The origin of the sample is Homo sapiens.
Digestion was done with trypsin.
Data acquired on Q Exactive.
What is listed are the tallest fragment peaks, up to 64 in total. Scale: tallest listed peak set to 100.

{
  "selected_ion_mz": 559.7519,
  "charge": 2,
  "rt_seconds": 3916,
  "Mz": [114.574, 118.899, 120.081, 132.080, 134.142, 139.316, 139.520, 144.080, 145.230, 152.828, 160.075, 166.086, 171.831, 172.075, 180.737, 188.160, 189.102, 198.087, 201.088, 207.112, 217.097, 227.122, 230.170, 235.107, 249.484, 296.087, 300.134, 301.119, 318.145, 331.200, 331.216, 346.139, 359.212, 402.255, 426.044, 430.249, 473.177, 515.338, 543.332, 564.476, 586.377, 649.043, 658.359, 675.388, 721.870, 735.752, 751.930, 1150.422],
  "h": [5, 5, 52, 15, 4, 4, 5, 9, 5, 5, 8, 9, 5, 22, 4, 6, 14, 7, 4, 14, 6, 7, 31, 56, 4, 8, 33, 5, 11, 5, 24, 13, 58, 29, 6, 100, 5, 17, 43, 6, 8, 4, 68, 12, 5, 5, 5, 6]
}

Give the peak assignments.
120.081: immonium F
166.086: y1
230.170: cleaved tag
235.107: y2-H3PO4
331.216: a1
359.212: b1
402.255: a2
430.249: b2
515.338: a3
543.332: b3
658.359: b4

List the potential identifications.
(tmt)-EALDQS(ph)F [almost certain, 99%]

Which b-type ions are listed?
b1, b2, b3 and b4.

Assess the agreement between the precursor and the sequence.
The calculated value is m/z 559.7521, and the resulting error is -0.3 ppm.